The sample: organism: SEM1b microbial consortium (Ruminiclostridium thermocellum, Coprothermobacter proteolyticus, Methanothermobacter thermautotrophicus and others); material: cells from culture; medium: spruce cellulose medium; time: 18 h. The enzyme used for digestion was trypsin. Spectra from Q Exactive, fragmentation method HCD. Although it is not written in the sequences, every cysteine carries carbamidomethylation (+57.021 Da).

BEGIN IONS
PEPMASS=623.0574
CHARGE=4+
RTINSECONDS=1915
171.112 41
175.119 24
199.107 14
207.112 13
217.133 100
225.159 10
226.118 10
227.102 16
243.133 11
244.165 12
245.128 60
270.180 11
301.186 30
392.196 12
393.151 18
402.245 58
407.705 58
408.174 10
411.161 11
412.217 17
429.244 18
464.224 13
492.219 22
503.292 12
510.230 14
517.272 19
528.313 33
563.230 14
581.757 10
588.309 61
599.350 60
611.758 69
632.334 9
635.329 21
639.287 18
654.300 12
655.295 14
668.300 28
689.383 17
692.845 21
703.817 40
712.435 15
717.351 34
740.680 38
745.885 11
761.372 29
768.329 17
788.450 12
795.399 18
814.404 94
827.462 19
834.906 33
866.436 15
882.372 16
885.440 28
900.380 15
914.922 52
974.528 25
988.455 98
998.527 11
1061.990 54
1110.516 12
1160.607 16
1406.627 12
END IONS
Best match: EGSHVFENVSDKWFDIAVQGPK
Assignment confidence: confident
Theoretical neutral mass: 2488.2023 Da
Mass error: -0.7 ppm
Bond coverage: 13 of 21
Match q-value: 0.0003
Precursor neutral mass: 2488.200 Da
Ion assignments: y6+ = 599.350, y5+ = 528.313, y3+ = 301.186, y9+ = 974.528, b5-H2O+ = 492.219, y8+ = 827.462, b6-H2O+ = 639.287, y4+ = 429.244, b4-H2O+ = 393.151, y4-NH3+ = 412.217, b7-H2O+ = 768.329, b8-H2O+ = 882.372, y10+ = 1160.607, b8+ = 900.380, y7+ = 712.435, b5+ = 510.230, y2+ = 244.165, b4+ = 411.161, y13++ = 745.885